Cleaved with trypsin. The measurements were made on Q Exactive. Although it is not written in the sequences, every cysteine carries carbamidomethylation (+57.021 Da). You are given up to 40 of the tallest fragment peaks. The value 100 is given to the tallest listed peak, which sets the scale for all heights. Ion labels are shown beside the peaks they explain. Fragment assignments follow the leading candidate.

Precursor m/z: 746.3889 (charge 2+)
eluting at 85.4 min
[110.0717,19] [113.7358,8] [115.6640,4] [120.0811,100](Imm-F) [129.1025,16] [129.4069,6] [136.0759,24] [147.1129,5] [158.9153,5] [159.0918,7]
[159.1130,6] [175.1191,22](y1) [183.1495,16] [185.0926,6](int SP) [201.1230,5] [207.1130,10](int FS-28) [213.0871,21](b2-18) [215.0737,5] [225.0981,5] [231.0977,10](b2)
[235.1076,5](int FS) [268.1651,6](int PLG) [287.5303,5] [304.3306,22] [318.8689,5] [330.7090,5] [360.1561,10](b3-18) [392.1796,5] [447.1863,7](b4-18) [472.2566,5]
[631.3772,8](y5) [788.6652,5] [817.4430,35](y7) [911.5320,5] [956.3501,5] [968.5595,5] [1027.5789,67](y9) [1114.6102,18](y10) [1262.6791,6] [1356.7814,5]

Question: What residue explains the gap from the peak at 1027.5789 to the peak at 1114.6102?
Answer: gap=87.0313; residue=serine (S); residue mass=87.0320

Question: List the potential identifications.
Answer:
1. ETFSPLGEITEIR (0.99)

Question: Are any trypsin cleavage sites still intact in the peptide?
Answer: None.

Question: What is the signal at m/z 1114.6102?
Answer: m/z 1114.6102 is assigned as y10, that is, the last 10 residues (SPLGEITEIR), charge 1+.